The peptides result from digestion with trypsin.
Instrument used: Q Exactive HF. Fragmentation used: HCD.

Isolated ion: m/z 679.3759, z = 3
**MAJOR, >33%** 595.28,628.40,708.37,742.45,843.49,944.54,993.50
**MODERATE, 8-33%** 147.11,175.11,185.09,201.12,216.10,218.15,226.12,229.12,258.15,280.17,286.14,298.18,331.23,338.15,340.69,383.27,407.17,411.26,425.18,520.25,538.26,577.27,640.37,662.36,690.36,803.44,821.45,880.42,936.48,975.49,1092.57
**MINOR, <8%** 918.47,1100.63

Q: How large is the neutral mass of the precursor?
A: 2035.106 Da, the result of (m/z minus 1.00728) times 3.

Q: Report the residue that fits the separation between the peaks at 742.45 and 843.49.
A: The gap equals 101.04 and corresponds to threonine (T), which has a residue mass of 101.05.

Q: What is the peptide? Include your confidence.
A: EAHSLGILDGVTTNPSLIAK (0.99)

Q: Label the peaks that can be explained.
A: 147.11 -> y1, 218.15 -> y2, 331.23 -> y3, 628.40 -> y6, 742.45 -> y7, 843.49 -> y8, 944.54 -> y9, 1100.63 -> y11, 338.15 -> b3, 425.18 -> b4, 538.26 -> b5, 595.28 -> b6, 708.37 -> b7, 821.45 -> b8, 936.48 -> b9, 993.50 -> b10, 1092.57 -> b11, 201.12 -> y2-NH3, 407.17 -> b4-H2O, 520.25 -> b5-H2O, 577.27 -> b6-H2O, 690.36 -> b7-H2O, 803.44 -> b8-H2O, 918.47 -> b9-H2O, 975.49 -> b10-H2O, 185.09 -> int PS, 216.10 -> int TN, 229.12 -> int LD, 258.15 -> int SLG, 280.17 -> int PSL-H2O, 286.14 -> int LDG, 298.18 -> int PSL, 411.26 -> int PSLI

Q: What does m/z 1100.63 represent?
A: Peak at m/z 1100.63, assigned y11: the last 11 residues (GVTTNPSLIAK), charge 1+.

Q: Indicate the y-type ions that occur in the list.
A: y1, y2, y3, y6, y7, y8, y9 and y11.